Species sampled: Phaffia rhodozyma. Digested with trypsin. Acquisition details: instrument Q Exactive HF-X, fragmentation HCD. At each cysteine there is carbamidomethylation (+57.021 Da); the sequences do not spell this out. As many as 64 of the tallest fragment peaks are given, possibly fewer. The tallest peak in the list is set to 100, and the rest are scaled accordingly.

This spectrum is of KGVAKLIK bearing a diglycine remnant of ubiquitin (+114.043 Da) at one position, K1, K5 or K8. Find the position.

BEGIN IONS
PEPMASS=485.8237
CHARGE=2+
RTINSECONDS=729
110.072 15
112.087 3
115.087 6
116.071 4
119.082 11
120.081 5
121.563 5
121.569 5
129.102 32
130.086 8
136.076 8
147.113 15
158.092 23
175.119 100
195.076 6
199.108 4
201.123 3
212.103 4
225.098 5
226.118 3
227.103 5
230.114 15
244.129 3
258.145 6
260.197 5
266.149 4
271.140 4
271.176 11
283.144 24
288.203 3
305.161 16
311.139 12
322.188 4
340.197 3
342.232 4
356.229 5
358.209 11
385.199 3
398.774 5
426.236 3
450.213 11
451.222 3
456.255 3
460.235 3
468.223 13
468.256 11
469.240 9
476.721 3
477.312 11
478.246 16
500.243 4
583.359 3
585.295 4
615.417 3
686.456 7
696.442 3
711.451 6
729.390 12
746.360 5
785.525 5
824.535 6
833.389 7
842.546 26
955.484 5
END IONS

Localized to K5: KGVAK(gg)LIK. For y1 at 147.113, b6 at 711.451 and b7 at 824.535, K5 gives a match and placement on K8 gives none. Agreement with y5 at 686.456, y6 at 785.525 and y7 at 842.546 is found for K5 but not for K1.

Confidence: secure
Fragment annotation: y1-18 = 129.102; y1-17 = 130.086; y1 = 147.113; y2 = 260.197; b4 = 356.229; precursor-17^2 = 477.312; y4 = 615.417; y5 = 686.456; b6 = 711.451; y6 = 785.525; b7 = 824.535; y7 = 842.546